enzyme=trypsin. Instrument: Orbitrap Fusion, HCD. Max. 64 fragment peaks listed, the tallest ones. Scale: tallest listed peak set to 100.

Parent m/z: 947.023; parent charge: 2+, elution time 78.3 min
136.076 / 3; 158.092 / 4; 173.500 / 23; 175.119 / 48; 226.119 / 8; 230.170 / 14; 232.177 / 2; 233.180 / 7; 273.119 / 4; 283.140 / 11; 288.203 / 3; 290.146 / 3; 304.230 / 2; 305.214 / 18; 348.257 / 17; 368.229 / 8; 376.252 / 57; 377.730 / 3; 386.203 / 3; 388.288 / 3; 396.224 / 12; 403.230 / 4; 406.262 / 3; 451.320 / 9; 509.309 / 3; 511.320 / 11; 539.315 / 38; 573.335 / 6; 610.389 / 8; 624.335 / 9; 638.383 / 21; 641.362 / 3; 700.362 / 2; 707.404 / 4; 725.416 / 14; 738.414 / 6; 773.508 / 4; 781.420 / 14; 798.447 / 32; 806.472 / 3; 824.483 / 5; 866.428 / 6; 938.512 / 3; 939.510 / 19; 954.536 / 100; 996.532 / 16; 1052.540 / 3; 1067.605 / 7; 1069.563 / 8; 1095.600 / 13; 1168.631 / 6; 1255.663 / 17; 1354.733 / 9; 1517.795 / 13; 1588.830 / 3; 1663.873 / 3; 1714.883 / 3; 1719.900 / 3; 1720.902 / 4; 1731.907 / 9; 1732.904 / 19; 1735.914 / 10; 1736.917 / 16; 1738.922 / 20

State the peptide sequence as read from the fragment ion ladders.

Precursor m/z 947.023, charge 2+, neutral mass 1892.031 Da.

Here is the y series, read from the C-terminus and starting from water plus a proton (19.018):
y1 175.119: +156.101 = R
y2 290.146: +115.027 = D
y3 403.230: +113.084 = L/I
y5 573.335: +170.105 = perhaps A + V, or G + L/I (order unknown)
y7 798.447: +225.112 = perhaps P + Q (order unknown)
y? 954.536: +156.089 = perhaps R, or G + V (order unknown)
y? 1069.563: +115.027 = D
y? 1168.631: +99.068 = V
y? 1255.663: +87.032 = S
y? 1354.733: +99.070 = V
y? 1517.795: +163.062 = Y
Going from the last y ion to the whole peptide (MH+): 375.24 = A with the terminal +304.21

The b ions, taken from the N-terminus, build up from a proton (1.007):
b1 376.252: +375.245 = A with the terminal +304.21
b2 539.315: +163.063 = Y
b3 638.383: +99.068 = V
b4 725.416: +87.033 = S
b5 824.483: +99.067 = V
b6 939.510: +115.027 = D
b7 996.532: +57.022 = G
b8 1095.600: +99.068 = V

What the steps support is (tmtpro)-AYVSVDGV[225.112 Da][170.105 Da]LDR; they leave the rest open. Each L may be isoleucine.

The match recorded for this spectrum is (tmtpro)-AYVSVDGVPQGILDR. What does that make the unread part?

225.112 Da is PQ, whose residues add up to 225.111.
170.105 Da is GI, whose residues add up to 170.106.
The whole peptide comes to 1892.033 Da, against 1892.031 measured.

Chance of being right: 99%
Peaks accounted for: y1 (175.12) | y2 (290.15) | y3 (403.23) | y5 (573.34) | y7 (798.45) | y9 (954.54) | y10 (1069.56) | y11 (1168.63) | y12 (1255.66) | y13 (1354.73) | y14 (1517.80) | b1 (376.25) | b2 (539.32) | b3 (638.38) | b4 (725.42) | b5 (824.48) | b6 (939.51) | b7 (996.53) | b8 (1095.60) | y1-NH3 (158.09) | y2-NH3 (273.12) | y3-NH3 (386.20) | y7-NH3 (781.42) | y10-NH3 (1052.54) | b4-H2O (707.40) | b5-H2O (806.47) | a1 (348.26) | a2 (511.32) | a3 (610.39) | a8 (1067.61) | precursor-NH3++ (938.51) | int. PQ (226.12) | int. PQG (283.14) | int. PQGI (396.22) | int. PQGIL (509.31) | int. PQGILD (624.34) | imm Y (136.08) | cleaved tag (305.21)